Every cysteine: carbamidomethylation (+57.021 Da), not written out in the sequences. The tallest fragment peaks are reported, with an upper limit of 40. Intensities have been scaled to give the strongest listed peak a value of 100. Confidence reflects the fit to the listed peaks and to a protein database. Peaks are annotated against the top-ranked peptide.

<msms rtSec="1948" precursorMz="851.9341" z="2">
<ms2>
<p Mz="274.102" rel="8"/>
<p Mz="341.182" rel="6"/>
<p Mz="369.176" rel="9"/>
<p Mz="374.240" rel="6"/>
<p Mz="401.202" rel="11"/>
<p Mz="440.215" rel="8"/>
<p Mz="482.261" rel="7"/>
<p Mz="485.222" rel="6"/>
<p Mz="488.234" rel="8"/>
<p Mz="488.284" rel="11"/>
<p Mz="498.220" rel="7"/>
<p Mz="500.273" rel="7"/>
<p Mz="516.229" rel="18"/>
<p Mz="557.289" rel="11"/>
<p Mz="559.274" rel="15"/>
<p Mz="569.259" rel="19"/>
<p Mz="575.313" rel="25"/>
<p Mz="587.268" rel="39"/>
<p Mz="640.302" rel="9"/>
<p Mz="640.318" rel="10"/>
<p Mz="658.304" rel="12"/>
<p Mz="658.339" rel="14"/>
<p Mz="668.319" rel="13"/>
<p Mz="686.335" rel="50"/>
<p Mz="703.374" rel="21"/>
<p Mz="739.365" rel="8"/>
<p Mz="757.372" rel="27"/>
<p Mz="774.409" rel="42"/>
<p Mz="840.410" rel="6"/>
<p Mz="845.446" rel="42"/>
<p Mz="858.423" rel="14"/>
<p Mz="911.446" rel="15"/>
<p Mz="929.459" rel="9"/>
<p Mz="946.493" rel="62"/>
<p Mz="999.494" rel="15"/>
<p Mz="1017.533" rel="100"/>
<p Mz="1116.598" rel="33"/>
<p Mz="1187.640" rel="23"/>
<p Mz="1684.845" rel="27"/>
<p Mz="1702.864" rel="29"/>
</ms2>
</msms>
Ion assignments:
374.240,y3
488.284,y4
575.313,y5
703.374,y6
774.409,y7
845.446,y8
946.493,y9
1017.533,y10
1116.598,y11
1187.640,y12
274.102,b3
516.229,b5
587.268,b6
686.335,b7
757.372,b8
858.423,b9
929.459,b10
369.176,b4-H2O
498.220,b5-H2O
569.259,b6-H2O
668.319,b7-H2O
739.365,b8-H2O
840.410,b9-H2O
911.446,b10-H2O
488.234,a5
559.274,a6
658.339,a7
1702.864,prec
401.202,SLEA internal
Candidate sequences:
1) GESLEAVATAAQSNVQK (prob. 99%)
Theoretical neutral mass: 1701.8533 Da | Precursor mass error: +0.2 ppm | Bonds covered: 11 of 16 | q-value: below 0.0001 | From protein: Parvulin-like PPIase (CCNA_01971, A0A0H3C975) | Position in protein: 514-530 | Neutral mass: 1701.854 Da | Residues the ladder does not order: G1-S3, L4-E5, V15-K17

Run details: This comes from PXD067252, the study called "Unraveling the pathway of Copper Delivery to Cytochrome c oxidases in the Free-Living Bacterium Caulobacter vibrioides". Organism: Caulobacter vibrioides NA1000. Sample details: strain: NA1000; material: whole cells. The protein sample was treated with trypsin for digestion. Spectra from timsTOF Pro.